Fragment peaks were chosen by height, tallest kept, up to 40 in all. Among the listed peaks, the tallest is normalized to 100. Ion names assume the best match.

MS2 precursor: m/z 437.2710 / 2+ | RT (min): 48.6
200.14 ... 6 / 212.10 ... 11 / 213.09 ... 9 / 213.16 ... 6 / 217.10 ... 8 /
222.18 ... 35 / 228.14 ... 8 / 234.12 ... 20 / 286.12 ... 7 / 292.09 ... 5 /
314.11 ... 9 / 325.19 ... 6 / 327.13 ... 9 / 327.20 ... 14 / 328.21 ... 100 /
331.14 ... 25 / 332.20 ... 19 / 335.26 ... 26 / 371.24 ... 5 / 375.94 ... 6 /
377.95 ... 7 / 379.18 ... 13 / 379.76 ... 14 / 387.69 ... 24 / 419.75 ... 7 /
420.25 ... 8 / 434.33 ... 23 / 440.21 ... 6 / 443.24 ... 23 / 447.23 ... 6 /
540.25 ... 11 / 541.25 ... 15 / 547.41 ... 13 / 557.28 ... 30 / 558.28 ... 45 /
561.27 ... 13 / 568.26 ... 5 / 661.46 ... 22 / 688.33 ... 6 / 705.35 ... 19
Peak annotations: 222.18 (y2), 335.26 (y3), 434.33 (y4), 547.41 (y5), 661.46 (y6), 379.76 (y7++), 213.09 (b2), 327.13 (b3), 440.21 (b4), 371.24 (y7-NH3++), 325.19 (PNI internal), 327.20 (NIV internal)
Candidate: DPNIVIAK(+4.03) - almost certain
PTMs: a SILAC label on K8
Molecular formula: C39H64[2H]4N10O12
Mass error: +0.6 ppm
Share of listed intensity explained: 28%
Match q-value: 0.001
From protein: Protein disulfide-isomerase A3 (PDIA3, P30101)
Residues: 426-433
Observed mass: 872.527 Da
Residues whose order the peaks leave open: A7-K8

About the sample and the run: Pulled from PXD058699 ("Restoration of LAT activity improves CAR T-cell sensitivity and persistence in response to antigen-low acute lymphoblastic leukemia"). Sample species: Homo sapiens. Conditions of this sample: strain: Jurkat (CD22BBz CAR clone) co-incubated with NALM6; material: cells; time: 15 min co-incubation; extract: phosphopeptides (TiO2 and Fe-NTA enrichment); fraction: high pH fraction 11. Peptides were produced with trypsin as the protease. Note that the data were acquired on Q Exactive HF-X with HCD fragmentation.